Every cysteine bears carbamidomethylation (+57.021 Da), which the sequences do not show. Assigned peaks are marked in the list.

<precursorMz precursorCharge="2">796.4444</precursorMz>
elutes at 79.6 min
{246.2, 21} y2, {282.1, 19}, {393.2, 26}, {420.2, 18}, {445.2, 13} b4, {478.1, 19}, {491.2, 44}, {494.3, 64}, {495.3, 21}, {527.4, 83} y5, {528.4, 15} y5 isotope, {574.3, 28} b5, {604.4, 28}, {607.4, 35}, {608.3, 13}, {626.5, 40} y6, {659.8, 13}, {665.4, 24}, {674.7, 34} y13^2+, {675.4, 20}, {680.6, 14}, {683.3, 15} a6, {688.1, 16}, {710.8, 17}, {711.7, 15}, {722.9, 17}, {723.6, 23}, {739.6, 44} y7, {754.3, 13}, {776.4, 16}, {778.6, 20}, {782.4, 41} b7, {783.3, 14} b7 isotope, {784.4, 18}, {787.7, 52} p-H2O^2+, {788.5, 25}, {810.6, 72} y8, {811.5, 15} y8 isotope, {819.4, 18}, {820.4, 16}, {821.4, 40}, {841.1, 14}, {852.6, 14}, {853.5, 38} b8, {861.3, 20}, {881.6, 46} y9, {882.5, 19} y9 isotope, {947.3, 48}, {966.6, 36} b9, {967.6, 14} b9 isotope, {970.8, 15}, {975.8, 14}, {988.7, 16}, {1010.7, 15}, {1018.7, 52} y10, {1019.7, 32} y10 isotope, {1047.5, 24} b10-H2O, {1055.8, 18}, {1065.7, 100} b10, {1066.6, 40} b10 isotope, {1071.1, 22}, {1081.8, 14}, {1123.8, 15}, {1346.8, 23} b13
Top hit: FPAEEHAAIVPAIVK
ID confidence: very strong
Lower-ranked matches: none found
Modified residues: none; Formula: C75H118N18O20; Monoisotopic mass: 1590.8770 Da; Precursor mass error: -1.7 ppm; Explained intensity: 52%; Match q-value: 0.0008; Organism: Cutibacterium granulosum; Neutral mass: 1590.874 Da; Order taken from the database: F1-P2, A3-E4, P11-I13, V14-K15

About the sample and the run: The sample was obtained from Cutibacterium granulosum DSM 20700. The digesting enzyme was trypsin. Peptides were fragmented with CID and the spectra were recorded on Orbitrap Fusion Lumos. Fragments were measured at unit resolution, so match them within 0.5 m/z.